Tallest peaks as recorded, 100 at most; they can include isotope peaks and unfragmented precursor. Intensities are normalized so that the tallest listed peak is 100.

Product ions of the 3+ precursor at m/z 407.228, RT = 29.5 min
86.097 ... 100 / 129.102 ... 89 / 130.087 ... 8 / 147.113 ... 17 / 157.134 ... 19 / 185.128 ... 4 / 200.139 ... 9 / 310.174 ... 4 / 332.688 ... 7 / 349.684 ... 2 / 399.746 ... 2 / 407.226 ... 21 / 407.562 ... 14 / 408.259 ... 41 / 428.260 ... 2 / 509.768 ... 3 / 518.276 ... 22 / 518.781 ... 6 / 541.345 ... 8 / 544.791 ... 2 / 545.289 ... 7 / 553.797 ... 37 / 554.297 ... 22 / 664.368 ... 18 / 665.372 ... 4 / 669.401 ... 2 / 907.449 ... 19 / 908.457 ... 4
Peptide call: LAKNEPEKYK (confidence 0.99)
Modifications: none; Chemical formula: C55H90N14O17; Bonds covered: 6 of 9; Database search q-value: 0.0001; Observed mass: 1218.662 Da; Residues whose order the peaks leave open: N4-E5, P6-K8
Assigned peaks: 86.097 = imm. L/I, 129.102 = y1-H2O, 553.797 = y9 2+, 554.297 = y9 2+ isotope, 518.276 = y8 2+, 407.226 = prec 3+, 907.449 = y7, 157.134 = a2, 664.368 = y5, 147.113 = y1, 407.562 = prec 3+ isotope, 200.139 = internal AK, 130.087 = y1-NH3, 332.688 = y5 2+, 545.289 = y9-NH3 2+, 518.781 = y8 2+ isotope, 908.457 = y7 isotope, 185.128 = b2, 665.372 = y5 isotope, 310.174 = y2, 509.768 = y8-NH3 2+, 544.791 = y9-H2O 2+

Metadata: Biological source: Pseudomonas putida KT2440. Sample conditions: strain: PaW85 (KT2440 isogenic); material: whole cells; genotype: wild type; medium: M9 glucose + casamino acids; time: mid-log phase. Digestion protease: trypsin. Instrument for these spectra: LTQ Orbitrap XL.